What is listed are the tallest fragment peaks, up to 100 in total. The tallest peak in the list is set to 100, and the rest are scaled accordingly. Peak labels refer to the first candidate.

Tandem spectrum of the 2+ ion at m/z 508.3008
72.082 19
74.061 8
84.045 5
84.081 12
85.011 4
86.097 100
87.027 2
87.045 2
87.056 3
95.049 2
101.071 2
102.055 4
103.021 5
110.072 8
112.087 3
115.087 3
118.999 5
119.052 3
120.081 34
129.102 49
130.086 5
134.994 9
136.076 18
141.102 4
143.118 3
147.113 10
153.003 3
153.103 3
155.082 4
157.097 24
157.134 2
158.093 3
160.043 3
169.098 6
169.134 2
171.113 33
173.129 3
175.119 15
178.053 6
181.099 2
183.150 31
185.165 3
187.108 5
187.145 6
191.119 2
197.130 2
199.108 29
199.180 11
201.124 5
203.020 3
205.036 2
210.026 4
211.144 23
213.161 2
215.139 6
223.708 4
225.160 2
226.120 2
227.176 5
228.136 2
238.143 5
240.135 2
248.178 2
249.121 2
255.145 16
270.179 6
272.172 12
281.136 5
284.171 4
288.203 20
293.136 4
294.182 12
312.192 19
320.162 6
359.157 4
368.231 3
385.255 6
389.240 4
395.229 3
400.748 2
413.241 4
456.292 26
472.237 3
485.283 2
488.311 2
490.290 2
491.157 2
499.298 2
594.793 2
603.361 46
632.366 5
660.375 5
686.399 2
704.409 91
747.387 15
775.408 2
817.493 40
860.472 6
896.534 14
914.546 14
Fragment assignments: 74.061 [a1], 86.097 [immonium L/I], 112.087 [immonium R-NH3], 120.081 [immonium F], 158.093 [y1-NH3], 171.113 [a2], 175.119 [y1], 181.099 [b2-H2O], 183.150 [internal-PL-CO], 187.145 [internal-LT-CO], 197.130 [internal-LT-H2O], 199.108 [b2], 211.144 [internal-PL], 215.139 [internal-LT], 249.121 [internal-TF], 255.145 [y2-NH3], 272.172 [y2], 294.182 [b3-H2O], 312.192 [b3], 320.162 [internal-TFA], 368.231 [y3-NH3], 385.255 [y3], 395.229 [b4-H2O], 413.241 [b4], 456.292 [y4], 499.298 [precursor-H2O^2], 603.361 [y5], 686.399 [y6-H2O], 704.409 [y6], 817.493 [y7], 896.534 [y8-H2O], 914.546 [y8]
Putative peptide: TPLTFALPR (prob. 99%)
PTMs: none
Share of listed intensity explained: 62%
Cleavages seen: 8 of 8
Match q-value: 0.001

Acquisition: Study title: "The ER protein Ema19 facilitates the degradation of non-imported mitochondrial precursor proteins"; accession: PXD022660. Species listed for the study: Chlamydomonas reinhardtii and Saccharomyces cerevisiae. The study asks how the ER membrane protein Ema19 affects the fate of mitochondrial precursor proteins that fail to be imported in yeast. Experimental condition: material: cell lysate; medium: full medium with 2% glucose; extract: GFP-Trap co-immunoprecipitation, on-bead tryptic digest. Enzyme used for proteolysis: trypsin. Mass spectrometer: Q Exactive HF. The software merged each recognised isotope cluster into one peak at charge 1.